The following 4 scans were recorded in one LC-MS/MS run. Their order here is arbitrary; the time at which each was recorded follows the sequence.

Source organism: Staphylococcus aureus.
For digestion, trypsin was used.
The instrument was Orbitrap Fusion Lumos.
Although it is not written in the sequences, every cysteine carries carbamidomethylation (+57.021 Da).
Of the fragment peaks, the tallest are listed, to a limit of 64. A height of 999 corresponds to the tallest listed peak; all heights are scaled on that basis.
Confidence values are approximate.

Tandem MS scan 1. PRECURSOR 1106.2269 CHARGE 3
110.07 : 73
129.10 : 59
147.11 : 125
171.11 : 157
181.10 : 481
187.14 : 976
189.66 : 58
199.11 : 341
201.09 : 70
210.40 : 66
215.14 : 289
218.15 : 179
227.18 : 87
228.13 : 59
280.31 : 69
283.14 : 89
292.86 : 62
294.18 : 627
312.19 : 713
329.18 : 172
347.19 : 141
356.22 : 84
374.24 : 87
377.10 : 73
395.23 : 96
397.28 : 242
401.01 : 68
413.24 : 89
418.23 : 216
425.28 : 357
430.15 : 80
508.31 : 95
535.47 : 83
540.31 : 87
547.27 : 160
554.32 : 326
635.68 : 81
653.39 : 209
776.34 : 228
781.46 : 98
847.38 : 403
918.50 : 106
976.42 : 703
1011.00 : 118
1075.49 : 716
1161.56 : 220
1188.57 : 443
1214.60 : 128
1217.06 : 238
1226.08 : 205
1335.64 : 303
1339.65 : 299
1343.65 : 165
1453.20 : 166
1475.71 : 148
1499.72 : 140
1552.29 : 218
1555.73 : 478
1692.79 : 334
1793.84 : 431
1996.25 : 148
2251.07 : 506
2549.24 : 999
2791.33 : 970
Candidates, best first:
1. TIPTLIEVQATENLTHGYFIVEANDEAEAK (almost certain, 99%)
Explained peaks: 110.07 is Imm-H; 129.10 is y1-H2O; 147.11 is y1; 171.11 is int. PT-CO; 181.10 is int. PT-H2O; 187.14 is a2; 199.11 is int. PT; 201.09 is int. EA; 215.14 is b2; 218.15 is y2; 227.18 is int. LI; 228.13 is int. VQ; 294.18 is b3-H2O; 312.19 is b3; 329.18 is y3-H2O; 347.19 is y3; 356.22 is int. LIE; 395.23 is b4-H2O; 413.24 is b4; 418.23 is y4; 425.28 is int. IPTL; 508.31 is b5-H2O; 547.27 is y5; 554.32 is int. PTLIE; 653.39 is int. PTLIEV; 776.34 is y7; 847.38 is y8; 976.42 is y9; 1011.00 is y18²⁺; 1075.49 is y10; 1161.56 is y21²⁺; 1188.57 is y11; 1217.06 is y22-NH3²⁺; 1335.64 is y12; 1339.65 is y24²⁺; 1555.73 is y14; 1692.79 is y15; 1793.84 is y16; 2251.07 is y20; 2549.24 is y23; 2791.33 is y25
Eluted at 119.2 min

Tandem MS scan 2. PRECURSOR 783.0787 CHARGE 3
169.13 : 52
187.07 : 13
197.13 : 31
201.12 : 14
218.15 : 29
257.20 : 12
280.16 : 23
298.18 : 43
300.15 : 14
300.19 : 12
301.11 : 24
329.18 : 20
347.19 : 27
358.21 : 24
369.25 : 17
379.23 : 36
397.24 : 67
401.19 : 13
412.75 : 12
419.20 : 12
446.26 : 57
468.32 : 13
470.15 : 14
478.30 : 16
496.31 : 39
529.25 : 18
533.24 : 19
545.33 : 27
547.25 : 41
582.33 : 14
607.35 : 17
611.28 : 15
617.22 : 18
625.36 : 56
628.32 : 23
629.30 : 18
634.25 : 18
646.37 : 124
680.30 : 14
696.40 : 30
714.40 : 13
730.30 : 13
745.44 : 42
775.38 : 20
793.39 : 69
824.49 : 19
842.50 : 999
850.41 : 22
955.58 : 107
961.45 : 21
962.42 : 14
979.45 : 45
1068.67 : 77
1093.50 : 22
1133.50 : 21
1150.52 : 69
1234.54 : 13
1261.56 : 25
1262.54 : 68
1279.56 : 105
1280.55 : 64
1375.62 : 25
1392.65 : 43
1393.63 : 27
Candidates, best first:
1. IGM[+15.9949]TQVFGENGELIPVTVVEAK (almost certain, 99%)
Explained peaks: 169.13 is int. PV-CO; 187.07 is int. GE; 197.13 is int. PV; 201.12 is y2-NH3; 218.15 is y2; 280.16 is int. PVT-H2O; 298.18 is int. PVT; 300.15 is int. GEL; 300.19 is int. VTV; 301.11 is int. GEN; 329.18 is y3-H2O; 347.19 is y3; 397.24 is int. PVTV; 401.19 is b4-H2O; 412.75 is y8-H2O²⁺; 419.20 is b4; 446.26 is y4; 478.30 is y9²⁺; 496.31 is int. PVTVV; 529.25 is b5-H2O; 545.33 is y5; 547.25 is b5; 582.33 is b6-CH4SO; 625.36 is int. PVTVVE; 628.32 is b6-H2O; 629.30 is b6-NH3; 646.37 is y6; 745.44 is y7; 775.38 is b7-H2O; 793.39 is b7; 824.49 is y8-H2O; 842.50 is y8; 850.41 is b8; 955.58 is y9; 961.45 is b9-H2O; 962.42 is b9-NH3; 979.45 is b9; 1068.67 is y10; 1093.50 is b10; 1133.50 is b11-NH3; 1150.52 is b11; 1261.56 is b12-H2O; 1262.54 is b12-NH3; 1279.56 is b12; 1375.62 is b13-NH3; 1392.65 is b13
Eluted at 115.2 min

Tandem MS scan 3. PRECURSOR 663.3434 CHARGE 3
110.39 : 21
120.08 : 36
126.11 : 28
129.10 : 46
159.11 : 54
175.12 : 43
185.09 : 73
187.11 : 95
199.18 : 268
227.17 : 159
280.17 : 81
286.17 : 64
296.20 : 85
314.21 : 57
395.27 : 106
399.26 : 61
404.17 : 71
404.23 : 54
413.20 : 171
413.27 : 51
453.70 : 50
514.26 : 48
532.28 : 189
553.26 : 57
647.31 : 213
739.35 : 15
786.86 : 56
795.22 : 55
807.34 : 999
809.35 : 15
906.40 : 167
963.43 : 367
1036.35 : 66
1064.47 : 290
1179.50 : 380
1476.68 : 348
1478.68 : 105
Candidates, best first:
1. LISVVPSIDTGVCDQQTR (almost certain, 99%)
Explained peaks: 159.11 is int. SV-CO; 175.12 is y1; 185.09 is int. PS; 187.11 is int. SV; 199.18 is a2; 227.17 is b2; 286.17 is int. SVV; 296.20 is b3-H2O; 314.21 is b3; 395.27 is b4-H2O; 399.26 is int. ISVV; 404.17 is y6²⁺; 404.23 is y3; 413.20 is int. PSID; 413.27 is b4; 453.70 is y7²⁺; 532.28 is y4; 647.31 is y5; 807.34 is y6; 906.40 is y7; 963.43 is y8; 1064.47 is y9; 1179.50 is y10; 1476.68 is y13
Eluted at 79.4 min

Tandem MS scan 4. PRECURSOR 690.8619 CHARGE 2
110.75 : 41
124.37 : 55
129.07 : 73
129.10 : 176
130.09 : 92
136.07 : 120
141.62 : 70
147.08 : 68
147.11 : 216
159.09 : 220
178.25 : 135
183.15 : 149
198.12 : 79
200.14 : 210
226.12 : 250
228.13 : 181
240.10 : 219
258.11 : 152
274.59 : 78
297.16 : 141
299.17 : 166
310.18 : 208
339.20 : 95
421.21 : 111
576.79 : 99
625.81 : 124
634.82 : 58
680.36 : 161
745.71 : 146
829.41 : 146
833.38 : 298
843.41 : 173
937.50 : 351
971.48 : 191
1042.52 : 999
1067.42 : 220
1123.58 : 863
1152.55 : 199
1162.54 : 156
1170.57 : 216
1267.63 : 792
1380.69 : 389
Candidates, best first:
1. LPQAQYQIEYK (almost certain, 99%)
Explained peaks: 129.10 is y1-H2O; 130.09 is y1-NH3; 136.07 is Imm-Y; 147.11 is y1; 183.15 is a2; 198.12 is int. PQ-CO; 226.12 is int. PQ; 297.16 is int. PQA; 310.18 is y2; 339.20 is b3; 421.21 is y3-H2O; 576.79 is y9-H2O²⁺; 625.81 is y10-NH3²⁺; 680.36 is y5; 829.41 is b7; 843.41 is y6; 971.48 is y7; 1042.52 is y8; 1152.55 is y9-H2O; 1170.57 is y9; 1267.63 is y10
Eluted at 34.9 min